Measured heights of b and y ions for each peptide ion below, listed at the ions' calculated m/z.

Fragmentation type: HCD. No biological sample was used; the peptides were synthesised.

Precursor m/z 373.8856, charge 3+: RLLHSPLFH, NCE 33
1) 156.077 , 100 [y1]
2) 257.145 , 11 [y4++]
3) 260.671 , 18 [b4++]
4) 270.192 , 12 [b2]
5) 303.145 , 30 [y2]
6) 304.187 , 6 [b5++]
7) 352.714 , 6 [b6++]
8) 383.277 , 65 [b3]
9) 409.256 , 2 [b7++]
10) 416.229 , 8 [y3]
11) 513.282 , 8 [y4]
12) 520.335 , 11 [b4]
13) 600.314 , 2 [y5]
14) 607.367 , 6 [b5]

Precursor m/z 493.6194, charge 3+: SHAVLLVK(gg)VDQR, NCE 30
1) 175.119 , 10 [y1]
2) 225.098 , 31 [b2]
3) 259.140 , 1 [y4++]
4) 296.135 , 24 [b3]
5) 303.178 , 100 [y2]
6) 380.209 , 20 [y5++]
7) 395.204 , 34 [b4]
8) 418.204 , 40 [y3]
9) 429.743 , 14 [y6++]
10) 481.793 , 3 [b8++]
11) 486.285 , 3 [y7++]
12) 508.288 , 66 [b5]
13) 517.273 , 83 [y4]
14) 542.827 , 1 [y8++]
15) 588.840 , 1 [b10++]
16) 621.372 , 72 [b6]
17) 720.440 , 27 [b7]
18) 759.411 , 52 [y5]
19) 858.479 , 17 [y6]
20) 971.563 , 5 [y7]

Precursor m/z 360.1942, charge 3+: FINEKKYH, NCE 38
1) 156.077 , 100 [y1]
2) 288.169 , 2 [y4++]
3) 319.140 , 45 [y2]
4) 409.711 , 8 [y6++]
5) 447.235 , 20 [y3]
6) 575.330 , 16 [y4]
7) 704.373 , 7 [y5]
8) 818.416 , 7 [y6]

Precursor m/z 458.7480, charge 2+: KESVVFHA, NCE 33
1) 227.114 , 100 [y2]
2) 258.145 , 11 [b2]
3) 345.177 , 2 [b3]
4) 374.182 , 41 [y3]
5) 414.224 , 4 [b7++]
6) 444.245 , 4 [b4]
7) 473.251 , 16 [y4]
8) 543.314 , 10 [b5]
9) 572.319 , 4 [y5]
10) 659.351 , 35 [y6]
11) 690.382 , 26 [b6]
12) 788.394 , 27 [y7]

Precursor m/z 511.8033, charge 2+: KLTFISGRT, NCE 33
1) 120.066 , 2 [y1]
2) 242.186 , 32 [b2]
3) 333.188 , 7 [y3]
4) 343.234 , 9 [b3]
5) 420.220 , 30 [y4]
6) 452.274 , 5 [b8++]
7) 490.302 , 4 [b4]
8) 533.304 , 30 [y5]
9) 680.373 , 37 [y6]
10) 781.420 , 100 [y7]
11) 894.504 , 39 [y8]

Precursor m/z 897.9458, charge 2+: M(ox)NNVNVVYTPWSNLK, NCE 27
1) 147.113 , 4 [y1]
2) 260.197 , 4 [y2]
3) 262.086 , 47 [b2]
4) 374.240 , 8 [y3]
5) 376.129 , 50 [b3]
6) 461.272 , 17 [y4]
7) 475.197 , 72 [b4]
8) 589.240 , 20 [b5]
9) 647.351 , 4 [y5]
10) 688.308 , 49 [b6]
11) 744.404 , 100 [y6]
12) 787.377 , 14 [b7]
13) 845.452 , 53 [y7]
14) 950.440 , 6 [b8]
15) 1008.515 , 82 [y8]
16) 1051.488 , 6 [b9]
17) 1107.583 , 95 [y9]
18) 1206.652 , 27 [y10]
19) 1320.695 , 71 [y11]
20) 1419.763 , 15 [y12]
21) 1533.806 , 7 [y13]

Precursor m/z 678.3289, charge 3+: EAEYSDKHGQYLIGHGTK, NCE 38
1) 147.113 , 25 [y1]
2) 201.087 , 64 [b2]
3) 221.624 , 2 [y4++]
4) 248.160 , 18 [y2]
5) 305.182 , 74 [y3]
6) 330.130 , 15 [b3]
7) 442.241 , 46 [y4]
8) 499.262 , 100 [y5]
9) 605.820 , 47 [y11++]
10) 612.346 , 69 [y6]
11) 669.867 , 15 [y12++]
12) 725.430 , 44 [y7]
13) 727.381 , 16 [y13++]
14) 770.897 , 29 [y14++]
15) 852.429 , 19 [y15++]
16) 888.494 , 38 [y8]
17) 916.950 , 10 [y16++]
18) 952.469 , 3 [y17++]
19) 1016.552 , 9 [y9]
20) 1073.574 , 71 [y10]
21) 1210.633 , 31 [y11]

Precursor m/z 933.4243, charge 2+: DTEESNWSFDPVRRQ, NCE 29
1) 217.082 , 1 [b2]
2) 303.178 , 3 [y2]
3) 346.124 , 3 [b3]
4) 475.167 , 4 [b4]
5) 562.199 , 3 [b5]
6) 595.807 , 3 [y9++]
7) 652.828 , 1 [y10++]
8) 655.400 , 100 [y5]
9) 676.242 , 4 [b6]
10) 696.344 , 12 [y11++]
11) 760.866 , 9 [y12++]
12) 770.427 , 2 [y6]
13) 825.387 , 1 [y13++]
14) 860.390 , 8 [b14++]
15) 862.321 , 12 [b7]
16) 875.911 , 50 [y14++]
17) 949.353 , 3 [b8]
18) 1004.527 , 1 [y8]
19) 1096.422 , 2 [b9]
20) 1211.449 , 8 [b10]

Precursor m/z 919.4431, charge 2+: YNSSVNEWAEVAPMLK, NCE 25
1) 147.113 , 5 [y1]
2) 278.114 , 34 [b2]
3) 365.146 , 10 [b3]
4) 452.178 , 7 [b4]
5) 488.290 , 100 [y4]
6) 559.327 , 63 [y5]
7) 658.396 , 22 [y6]
8) 780.890 , 11 [y14++]
9) 787.438 , 29 [y7]
10) 794.332 , 11 [b7]
11) 858.475 , 63 [y8]
12) 980.411 , 8 [b8]
13) 1044.555 , 74 [y9]
14) 1173.597 , 23 [y10]
15) 1279.559 , 8 [b11]
16) 1287.640 , 88 [y11]
17) 1350.596 , 9 [b12]
18) 1386.709 , 29 [y12]
19) 1473.741 , 20 [y13]
20) 1560.773 , 18 [y14]

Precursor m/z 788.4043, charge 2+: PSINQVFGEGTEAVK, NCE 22
1) 147.113 , 15 [y1]
2) 185.092 , 8 [b2]
3) 246.181 , 7 [y2]
4) 298.176 , 14 [b3]
5) 317.218 , 9 [y3]
6) 412.219 , 17 [b4]
7) 446.261 , 2 [y4]
8) 540.278 , 27 [b5]
9) 604.330 , 23 [y6]
10) 639.346 , 45 [b6]
11) 696.362 , 9 [y13++]
12) 733.373 , 7 [y7]
13) 739.878 , 7 [y14++]
14) 786.414 , 20 [b7]
15) 790.394 , 57 [y8]
16) 843.436 , 3 [b8]
17) 937.463 , 100 [y9]
18) 972.479 , 11 [b9]
19) 1036.531 , 40 [y10]
20) 1164.589 , 13 [y11]
21) 1259.590 , 3 [b12]
22) 1278.632 , 27 [y12]
23) 1330.627 , 5 [b13]
24) 1391.717 , 5 [y13]
25) 1429.696 , 9 [b14]

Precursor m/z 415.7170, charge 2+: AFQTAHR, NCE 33
1) 175.119 , 50 [y1]
2) 219.113 , 18 [b2]
3) 306.664 , 3 [y5++]
4) 312.178 , 19 [y2]
5) 347.171 , 2 [b3]
6) 380.198 , 11 [y6++]
7) 383.215 , 29 [y3]
8) 484.263 , 91 [y4]
9) 612.321 , 100 [y5]
10) 759.390 , 6 [y6]

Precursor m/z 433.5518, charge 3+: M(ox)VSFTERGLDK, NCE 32
1) 147.113 , 73 [y1]
2) 247.111 , 15 [b2]
3) 262.140 , 29 [y2]
4) 294.677 , 8 [y5++]
5) 334.143 , 3 [b3]
6) 359.198 , 14 [y6++]
7) 375.224 , 9 [y3]
8) 409.722 , 59 [y7++]
9) 432.245 , 12 [y4]
10) 483.256 , 39 [y8++]
11) 526.772 , 100 [y9++]
12) 576.306 , 15 [y10++]
13) 588.346 , 10 [y5]
14) 717.389 , 15 [y6]
15) 818.437 , 57 [y7]
16) 924.424 , 7 [b8]
17) 965.505 , 9 [y8]
18) 1052.537 , 5 [y9]

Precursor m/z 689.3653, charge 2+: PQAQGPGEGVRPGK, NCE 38
1) 147.113 , 2 [y1]
2) 204.134 , 3 [y2]
3) 226.119 , 94 [b2]
4) 297.156 , 39 [b3]
5) 301.187 , 13 [y3]
6) 425.214 , 13 [b4]
7) 448.751 , 4 [y9++]
8) 457.288 , 10 [y4]
9) 477.262 , 7 [y10++]
10) 482.236 , 4 [b5]
11) 556.357 , 2 [y5]
12) 576.810 , 2 [y12++]
13) 613.378 , 30 [y6]
14) 636.310 , 2 [b7]
15) 742.421 , 5 [y7]
16) 799.442 , 12 [y8]
17) 896.495 , 49 [y9]
18) 953.516 , 100 [y10]
19) 1077.544 , 2 [b11]
20) 1081.575 , 32 [y11]
21) 1152.612 , 81 [y12]
22) 1280.671 , 8 [y13]

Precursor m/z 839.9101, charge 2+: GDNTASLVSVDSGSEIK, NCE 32
1) 147.113 , 10 [y1]
2) 173.056 , 5 [b2]
3) 260.197 , 10 [y2]
4) 287.099 , 8 [b3]
5) 388.146 , 14 [b4]
6) 389.239 , 5 [y3]
7) 459.183 , 7 [b5]
8) 476.271 , 7 [y4]
9) 533.293 , 11 [y5]
10) 546.215 , 4 [b6]
11) 620.325 , 38 [y6]
12) 659.299 , 6 [b7]
13) 735.352 , 35 [y7]
14) 758.368 , 3 [b8]
15) 811.399 , 2 [y16++]
16) 834.420 , 22 [y8]
17) 845.400 , 2 [b9]
18) 921.452 , 100 [y9]
19) 1020.521 , 73 [y10]
20) 1133.605 , 25 [y11]
21) 1220.637 , 59 [y12]
22) 1291.674 , 25 [y13]
23) 1392.722 , 3 [y14]